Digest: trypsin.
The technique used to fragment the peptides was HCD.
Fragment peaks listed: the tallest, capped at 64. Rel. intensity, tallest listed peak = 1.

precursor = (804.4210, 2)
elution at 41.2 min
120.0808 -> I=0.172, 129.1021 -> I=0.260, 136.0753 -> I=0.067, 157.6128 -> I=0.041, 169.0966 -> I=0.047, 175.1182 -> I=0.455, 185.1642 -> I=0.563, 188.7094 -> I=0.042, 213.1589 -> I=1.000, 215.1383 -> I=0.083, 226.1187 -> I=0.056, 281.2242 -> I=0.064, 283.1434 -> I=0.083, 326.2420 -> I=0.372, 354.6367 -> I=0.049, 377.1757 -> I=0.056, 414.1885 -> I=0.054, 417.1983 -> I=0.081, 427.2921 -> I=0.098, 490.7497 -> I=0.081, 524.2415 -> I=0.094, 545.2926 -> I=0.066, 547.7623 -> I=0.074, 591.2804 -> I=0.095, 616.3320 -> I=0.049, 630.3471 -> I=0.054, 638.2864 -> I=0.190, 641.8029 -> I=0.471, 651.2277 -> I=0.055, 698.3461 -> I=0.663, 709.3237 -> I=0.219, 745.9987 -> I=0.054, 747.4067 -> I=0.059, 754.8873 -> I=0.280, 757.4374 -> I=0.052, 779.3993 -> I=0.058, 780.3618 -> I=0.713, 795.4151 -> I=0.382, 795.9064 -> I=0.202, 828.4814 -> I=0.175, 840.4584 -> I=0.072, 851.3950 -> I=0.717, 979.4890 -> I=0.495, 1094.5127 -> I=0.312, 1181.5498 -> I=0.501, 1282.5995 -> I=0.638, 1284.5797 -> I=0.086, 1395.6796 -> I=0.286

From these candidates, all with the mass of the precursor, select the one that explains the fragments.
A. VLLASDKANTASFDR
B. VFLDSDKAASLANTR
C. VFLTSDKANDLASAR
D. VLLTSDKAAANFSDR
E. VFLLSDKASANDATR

Pick D, VLLTSDKAAANFSDR.

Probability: 0.99
Fragment ions: [(120.0808, "F immonium"), (175.1182, "y1"), (185.1642, "a2"), (213.1589, "b2"), (215.1383, "int. LT"), (326.2420, "b3"), (377.1757, "y3"), (417.1983, "y8-H2O++"), (427.2921, "b4"), (524.2415, "y4"), (547.7623, "y10++"), (591.2804, "y11++"), (616.3320, "b12++"), (638.2864, "y5"), (641.8029, "y12++"), (698.3461, "y13++"), (709.3237, "y6"), (754.8873, "y14++"), (757.4374, "b7"), (780.3618, "y7"), (795.4151, "prec-H2O++"), (795.9064, "prec-NH3++"), (828.4814, "b8"), (851.3950, "y8"), (979.4890, "y9"), (1094.5127, "y10"), (1181.5498, "y11"), (1282.5995, "y12"), (1395.6796, "y13")]